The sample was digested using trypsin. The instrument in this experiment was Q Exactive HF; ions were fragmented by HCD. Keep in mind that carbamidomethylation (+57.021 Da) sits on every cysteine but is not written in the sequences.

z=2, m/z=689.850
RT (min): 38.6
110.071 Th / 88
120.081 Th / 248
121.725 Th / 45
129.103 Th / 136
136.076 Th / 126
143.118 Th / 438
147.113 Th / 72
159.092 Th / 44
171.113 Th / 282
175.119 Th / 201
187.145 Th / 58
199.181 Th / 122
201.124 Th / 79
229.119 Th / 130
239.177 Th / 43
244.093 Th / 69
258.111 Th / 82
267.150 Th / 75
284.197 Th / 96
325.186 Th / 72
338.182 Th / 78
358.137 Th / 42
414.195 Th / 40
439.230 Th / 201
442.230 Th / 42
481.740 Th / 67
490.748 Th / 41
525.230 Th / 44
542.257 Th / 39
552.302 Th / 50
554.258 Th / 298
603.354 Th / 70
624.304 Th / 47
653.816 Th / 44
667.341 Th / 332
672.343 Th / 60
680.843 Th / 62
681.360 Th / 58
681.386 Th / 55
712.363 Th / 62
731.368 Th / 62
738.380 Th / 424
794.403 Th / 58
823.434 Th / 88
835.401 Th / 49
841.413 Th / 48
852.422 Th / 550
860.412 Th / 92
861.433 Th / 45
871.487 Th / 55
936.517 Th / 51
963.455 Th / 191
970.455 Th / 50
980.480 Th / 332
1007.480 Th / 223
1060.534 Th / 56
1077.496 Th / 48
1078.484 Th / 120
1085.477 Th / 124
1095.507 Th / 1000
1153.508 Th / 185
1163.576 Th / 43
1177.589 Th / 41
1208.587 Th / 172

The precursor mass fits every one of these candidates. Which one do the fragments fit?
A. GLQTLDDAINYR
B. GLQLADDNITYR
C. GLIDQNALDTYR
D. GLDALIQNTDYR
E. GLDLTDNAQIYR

(C)

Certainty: very strong
Peaks accounted for: 136.08 -> imm. Y | 143.12 -> a2 | 171.11 -> b2 | 175.12 -> y1 | 201.12 -> ID-28 internal | 229.12 -> ID internal | 244.09 -> DQ internal | 284.20 -> b3 | 338.18 -> y2 | 358.14 -> DQN internal | 414.20 -> NALD internal | 439.23 -> y3 | 481.74 -> y8-18^2+ | 490.75 -> y8^2+ | 554.26 -> y4 | 624.30 -> b6-17 | 667.34 -> y5 | 680.84 -> prec-18^2+ | 712.36 -> b7 | 738.38 -> y6 | 835.40 -> y7-17 | 852.42 -> y7 | 963.46 -> y8-17 | 980.48 -> y8 | 1077.50 -> y9-18 | 1078.48 -> y9-17 | 1095.51 -> y9 | 1208.59 -> y10